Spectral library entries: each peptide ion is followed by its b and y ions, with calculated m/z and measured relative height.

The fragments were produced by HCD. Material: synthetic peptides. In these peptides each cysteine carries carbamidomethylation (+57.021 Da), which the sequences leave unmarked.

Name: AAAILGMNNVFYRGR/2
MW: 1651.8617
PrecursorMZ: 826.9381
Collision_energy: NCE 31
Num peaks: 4
214.119 100 b(3)
327.203 100 b(4)
663.840 33 y(11) 2+
1213.589 67 y(10)

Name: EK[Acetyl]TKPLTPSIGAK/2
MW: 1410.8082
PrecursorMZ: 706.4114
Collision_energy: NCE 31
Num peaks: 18
147.113 11 y(1)
218.150 4 y(2)
275.171 13 y(3)
300.155 22 b(2)
388.255 3 y(4)
401.203 15 b(3)
442.266 3 y(9) 2+
506.314 3 y(10) 2+
529.298 2 b(4)
572.340 28 y(6)
641.890 8 y(12) 2+
673.388 10 y(7)
786.472 5 y(8)
840.483 2 b(7)
883.525 100 y(9)
1011.620 15 y(10)
1112.667 17 y(11)
1265.710 2 b(12)

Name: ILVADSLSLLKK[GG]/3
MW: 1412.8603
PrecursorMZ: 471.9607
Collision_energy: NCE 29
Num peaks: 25
227.175 80 b(2)
261.156 22 y(1)
308.213 1 y(4) 2+
326.244 10 b(3)
351.729 2 y(5) 2+
389.251 43 y(2)
397.281 2 b(4)
408.271 1 y(6) 2+
451.787 2 y(7) 2+
502.335 48 y(3)
509.301 3 y(8) 2+
512.308 3 b(5)
544.819 6 y(9) 2+
594.353 8 y(10) 2+
599.340 8 b(6)
615.419 30 y(4)
650.895 3 y(11) 2+
702.451 100 y(5)
712.424 1 b(7)
799.456 3 b(8)
815.535 15 y(6)
902.567 17 y(7)
1017.594 26 y(8)
1088.631 19 y(9)
1187.699 1 y(10)

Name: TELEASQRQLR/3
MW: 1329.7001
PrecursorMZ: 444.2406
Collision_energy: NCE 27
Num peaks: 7
175.119 2 y(1)
231.098 15 b(2)
394.230 2 y(6) 2+
429.749 13 y(7) 2+
494.270 24 y(8) 2+
550.812 100 y(9) 2+
615.333 18 y(10) 2+

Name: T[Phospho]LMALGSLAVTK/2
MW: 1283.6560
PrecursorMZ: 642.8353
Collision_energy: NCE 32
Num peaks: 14
147.113 21 y(1)
248.160 27 y(2)
295.105 12 b(2)
347.229 11 y(3)
418.266 10 y(4)
426.146 16 b(3)
497.183 3 b(4)
531.350 6 y(5)
618.382 8 y(6)
675.404 80 y(7)
788.488 55 y(8)
859.525 100 y(9)
990.565 37 y(10)
1103.649 12 y(11)

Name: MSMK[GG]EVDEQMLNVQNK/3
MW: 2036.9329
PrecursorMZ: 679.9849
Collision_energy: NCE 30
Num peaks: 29
147.113 14 y(1)
219.080 31 b(2)
261.156 43 y(2)
350.120 4 b(3)
358.208 4 y(6) 2+
389.214 34 y(3)
423.729 5 y(7) 2+
468.202 6 b(7) 2+
488.283 39 y(4)
532.723 7 b(8) 2+
592.258 11 b(4)
596.752 12 b(9) 2+
602.326 95 y(5)
662.273 3 b(10) 2+
715.410 100 y(6)
721.301 20 b(5)
820.369 23 b(6)
844.917 10 y(13) 2+
846.450 68 y(7)
910.438 8 y(14) 2+
935.396 18 b(7)
953.953 6 y(15) 2+
974.509 14 y(8)
1064.439 13 b(8)
1103.551 7 y(9)
1192.497 22 b(9)
1218.578 11 y(10)
1317.647 6 y(11)
1323.538 7 b(10)

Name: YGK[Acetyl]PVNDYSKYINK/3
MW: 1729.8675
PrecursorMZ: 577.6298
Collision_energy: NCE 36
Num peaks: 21
147.113 15 y(1)
221.092 16 b(2)
261.156 43 y(2)
374.240 14 y(3)
391.198 100 b(3)
458.250 6 y(7) 2+
488.250 2 b(4)
537.303 26 y(4)
572.785 15 y(9) 2+
587.319 5 b(5)
622.320 12 y(10) 2+
665.398 13 y(5)
670.846 52 y(11) 2+
752.430 23 y(6)
755.899 5 y(12) 2+
915.493 18 y(7)
1030.520 13 y(8)
1144.563 44 y(9)
1194.579 3 b(10)
1243.632 11 y(10)
1340.684 14 y(11)

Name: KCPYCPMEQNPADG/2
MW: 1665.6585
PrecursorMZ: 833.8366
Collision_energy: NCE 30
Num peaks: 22
191.066 5 y(2)
262.103 6 y(3)
289.133 18 b(2)
359.156 100 y(4)
469.190 1 b(7) 2+
473.199 10 y(5)
533.711 5 b(8) 2+
549.249 9 b(4)
597.741 6 b(9) 2+
601.258 7 y(6)
654.762 11 b(10) 2+
703.289 5 b(11) 2+
709.280 27 b(5)
730.300 4 y(7)
796.321 1 b(13) 2+
806.332 3 b(6)
937.373 10 b(7)
958.393 12 y(9)
1066.416 15 b(8)
1118.424 2 y(10)
1194.474 12 b(9)
1308.517 33 b(10)

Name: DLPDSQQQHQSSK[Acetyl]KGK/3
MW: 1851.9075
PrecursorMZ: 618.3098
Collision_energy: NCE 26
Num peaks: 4
229.118 11 b(2)
706.866 12 y(12) 2+
764.379 11 y(13) 2+
812.906 100 y(14) 2+

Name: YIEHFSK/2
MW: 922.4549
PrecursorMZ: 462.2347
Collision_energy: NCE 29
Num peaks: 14
147.113 11 y(1)
234.145 9 y(2)
259.640 2 y(4) 2+
277.155 16 b(2)
324.161 3 y(5) 2+
380.703 12 y(6) 2+
381.213 33 y(3)
406.197 2 b(3)
518.272 27 y(4)
543.256 5 b(4)
647.315 100 y(5)
690.325 3 b(5)
760.399 43 y(6)
777.357 4 b(6)

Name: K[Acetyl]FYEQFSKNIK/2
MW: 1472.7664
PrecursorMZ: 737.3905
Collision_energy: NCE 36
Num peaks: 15
147.113 36 y(1)
260.197 17 y(2)
318.181 100 b(2)
374.240 39 y(3)
481.245 57 b(3)
502.335 26 y(4)
578.803 6 y(9) 2+
589.367 42 y(5)
610.287 12 b(4)
736.435 43 y(6)
864.494 25 y(7)
993.536 43 y(8)
1156.600 72 y(9)
1214.584 6 b(9)
1303.668 16 y(10)